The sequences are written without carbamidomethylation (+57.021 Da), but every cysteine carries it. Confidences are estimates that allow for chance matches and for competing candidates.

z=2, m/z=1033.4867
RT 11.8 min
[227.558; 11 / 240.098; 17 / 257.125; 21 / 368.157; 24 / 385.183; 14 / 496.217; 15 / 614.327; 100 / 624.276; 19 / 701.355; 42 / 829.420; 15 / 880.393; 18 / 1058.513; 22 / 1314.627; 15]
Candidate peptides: {"[Gln->pyro-Glu]-QQQQQQQQTQQSPGQQGK": 0.99}
Molecular formula: C82H132N30O33 | Mass error: +0.7 ppm | Bonds covered: 10 of 17 | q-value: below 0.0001
Fragment ions:
- 240.10: b2
- 257.13: int QQ
- 368.16: b3
- 385.18: int QQQ
- 496.22: b4
- 614.33: y6
- 624.28: b5
- 701.36: y7
- 829.42: y8
- 880.39: b7
- 1058.51: y10
- 1314.63: y12

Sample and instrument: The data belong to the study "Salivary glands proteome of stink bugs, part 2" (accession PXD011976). Organism of origin: Nezara viridula. Digestion was done with trypsin. Note that the instrument was Q Exactive Plus.